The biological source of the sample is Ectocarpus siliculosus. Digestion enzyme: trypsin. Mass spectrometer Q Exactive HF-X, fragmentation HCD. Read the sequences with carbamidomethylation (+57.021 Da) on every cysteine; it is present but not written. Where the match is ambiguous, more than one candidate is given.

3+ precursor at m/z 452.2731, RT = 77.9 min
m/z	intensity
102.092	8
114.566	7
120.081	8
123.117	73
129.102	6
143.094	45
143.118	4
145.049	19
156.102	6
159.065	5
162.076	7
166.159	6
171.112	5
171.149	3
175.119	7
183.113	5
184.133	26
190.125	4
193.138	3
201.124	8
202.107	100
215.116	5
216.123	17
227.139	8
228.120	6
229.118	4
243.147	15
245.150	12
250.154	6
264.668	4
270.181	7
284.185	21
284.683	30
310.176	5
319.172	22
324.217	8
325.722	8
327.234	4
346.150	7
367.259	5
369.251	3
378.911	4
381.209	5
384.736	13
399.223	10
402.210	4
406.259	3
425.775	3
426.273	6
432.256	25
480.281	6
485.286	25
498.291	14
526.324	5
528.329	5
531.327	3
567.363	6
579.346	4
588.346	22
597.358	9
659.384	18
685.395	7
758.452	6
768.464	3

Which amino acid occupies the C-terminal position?
It is arginine (R).

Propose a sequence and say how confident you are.
EVVAVVVAGVIGSR (99%)

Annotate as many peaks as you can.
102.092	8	?
114.566	7	?
120.081	8	?
123.117	73	?
129.102	6	?
143.094	45	?
143.118	4	?
145.049	19	?
156.102	6	?
159.065	5	?
162.076	7	?
166.159	6	?
171.112	5	?
171.149	3	?
175.119	7	y1
183.113	5	?
184.133	26	?
190.125	4	?
193.138	3	?
201.124	8	a2
202.107	100	?
215.116	5	?
216.123	17	?
227.139	8	?
228.120	6	?
229.118	4	b2
243.147	15	?
245.150	12	?
250.154	6	?
264.668	4	?
270.181	7	VVA internal
284.185	21	?
284.683	30	?
310.176	5	b3-H2O
319.172	22	y3
324.217	8	?
325.722	8	?
327.234	4	?
346.150	7	?
367.259	5	?
369.251	3	VVAV internal
378.911	4	?
381.209	5	b4-H2O
384.736	13	?
399.223	10	b4
402.210	4	?
406.259	3	?
425.775	3	?
426.273	6	?
432.256	25	y4
480.281	6	b5-H2O
485.286	25	?
498.291	14	b5
526.324	5	?
528.329	5	?
531.327	3	y5
567.363	6	?
579.346	4	b6-H2O
588.346	22	y6
597.358	9	b6
659.384	18	y7
685.395	7	?
758.452	6	y8
768.464	3	?

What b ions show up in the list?
b2, b4, b5 and b6.

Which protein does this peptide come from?
Uncharacterized protein (Esi_0293_0017, D8LKD4), residues 178 to 191.

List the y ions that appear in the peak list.
y1, y3, y4, y5, y6, y7 and y8.

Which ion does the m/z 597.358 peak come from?
It is b6 at m/z 597.358: the first 6 residues (EVVAVV), charge 1+.